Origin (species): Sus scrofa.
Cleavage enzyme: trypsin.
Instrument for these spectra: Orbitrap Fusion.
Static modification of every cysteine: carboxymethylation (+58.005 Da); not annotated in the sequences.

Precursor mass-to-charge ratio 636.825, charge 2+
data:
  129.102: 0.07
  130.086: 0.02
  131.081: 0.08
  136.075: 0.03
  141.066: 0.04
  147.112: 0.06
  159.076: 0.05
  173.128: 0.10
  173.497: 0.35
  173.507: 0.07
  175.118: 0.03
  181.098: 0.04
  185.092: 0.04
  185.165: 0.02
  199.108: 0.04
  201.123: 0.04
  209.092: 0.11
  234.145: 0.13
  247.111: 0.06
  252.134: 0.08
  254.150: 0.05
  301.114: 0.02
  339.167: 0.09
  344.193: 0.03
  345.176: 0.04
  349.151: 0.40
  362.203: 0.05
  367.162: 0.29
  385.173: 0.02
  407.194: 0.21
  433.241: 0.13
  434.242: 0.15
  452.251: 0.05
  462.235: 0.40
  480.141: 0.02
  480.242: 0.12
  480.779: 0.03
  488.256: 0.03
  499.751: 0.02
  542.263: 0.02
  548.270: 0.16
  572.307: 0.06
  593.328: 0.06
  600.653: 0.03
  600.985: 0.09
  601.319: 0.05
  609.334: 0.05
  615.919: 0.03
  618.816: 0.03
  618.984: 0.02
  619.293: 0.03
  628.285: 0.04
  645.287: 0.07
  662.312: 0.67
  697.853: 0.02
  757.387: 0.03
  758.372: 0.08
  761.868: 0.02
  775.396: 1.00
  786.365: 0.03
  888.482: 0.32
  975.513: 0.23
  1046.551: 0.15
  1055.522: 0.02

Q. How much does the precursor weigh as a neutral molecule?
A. The value is 1271.635 Da, the product of (m/z − 1.00728) and 2.

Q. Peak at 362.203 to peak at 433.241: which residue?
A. Spacing 71.038 -> alanine (A), residue mass 71.037.

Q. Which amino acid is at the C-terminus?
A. Lysine, symbol K.

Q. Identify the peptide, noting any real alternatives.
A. EPASLLNDAQSK
How sure: 99%

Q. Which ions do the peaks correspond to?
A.
y1-H2O 129.10
y1-NH3 130.09
AS-CO internal 131.08
AS-H2O internal 141.07
y1 147.11
AS internal 159.08
SL-CO internal 173.13
a2 199.11
SL internal 201.12
b2-H2O 209.09
y2 234.15
NDA internal 301.11
y3-H2O 344.19
y3-NH3 345.18
y3 362.20
b4-H2O 367.16
b4 385.17
y4 433.24
b5-H2O 480.24
y9^2 488.26
y5 548.27
y11^2 572.31
b6-H2O 593.33
y6-NH3 645.29
y6 662.31
y7-H2O 757.39
y7-NH3 758.37
y7 775.40
y8 888.48
y9 975.51
y10 1046.55

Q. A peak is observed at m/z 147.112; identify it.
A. The ion at m/z 147.112 is y1, corresponding to the last residue (K), charge 1+.

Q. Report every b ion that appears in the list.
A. b4.